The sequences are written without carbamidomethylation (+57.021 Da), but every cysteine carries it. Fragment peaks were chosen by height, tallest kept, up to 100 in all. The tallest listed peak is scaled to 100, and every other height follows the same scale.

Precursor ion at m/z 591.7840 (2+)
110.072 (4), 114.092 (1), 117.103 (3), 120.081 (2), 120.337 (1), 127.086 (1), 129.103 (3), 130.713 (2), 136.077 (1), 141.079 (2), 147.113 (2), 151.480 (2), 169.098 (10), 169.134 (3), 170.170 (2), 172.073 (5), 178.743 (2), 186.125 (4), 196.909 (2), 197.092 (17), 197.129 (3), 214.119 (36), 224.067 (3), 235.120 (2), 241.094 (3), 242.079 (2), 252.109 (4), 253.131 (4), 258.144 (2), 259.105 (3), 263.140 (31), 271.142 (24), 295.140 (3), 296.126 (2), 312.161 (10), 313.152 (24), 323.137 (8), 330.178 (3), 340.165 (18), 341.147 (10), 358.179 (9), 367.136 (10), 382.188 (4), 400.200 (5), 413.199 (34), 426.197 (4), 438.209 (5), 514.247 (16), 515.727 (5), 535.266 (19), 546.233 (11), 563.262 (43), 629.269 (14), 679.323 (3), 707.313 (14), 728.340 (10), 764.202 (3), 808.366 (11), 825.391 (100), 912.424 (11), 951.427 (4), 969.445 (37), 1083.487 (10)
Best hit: VNGSPVDNHPF
Assignment confidence: near certain, 99%
Modifications: none
Molecular formula: C52H75N15O17
Calculated monoisotopic mass: 1181.5465 Da
Precursor error: +5.8 ppm
Share of listed intensity explained: 75%
Source protein: Neural cell adhesion molecule L1-like protein (CHL1, O00533)
Neutral mass: 1181.553 Da
Residues whose order the peaks leave open: P10-F11
Ion assignments:
  263.140 y2
  400.200 y3
  514.247 y4
  629.269 y5
  728.340 y6
  825.391 y7
  413.199 y7^2+
  912.424 y8
  969.445 y9
  1083.487 y10
  214.119 b2
  271.142 b3
  382.188 y3-18
  808.366 y7-17
  951.427 y9-18
  197.092 b2-17
  253.131 b3-18
  340.165 b4-18
  341.147 b4-17
  186.125 a2
  169.134 int PV-28
  172.073 int NG
  197.129 int PV
  235.120 int HP
  241.094 int NGS-18
  252.109 int NH
  259.105 int NGS
  367.136 int DNH
  426.197 int PVDN
  563.262 int PVDNH
  110.072 imm H
  120.081 imm F

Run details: Source species: Homo sapiens. Frag. method: HCD.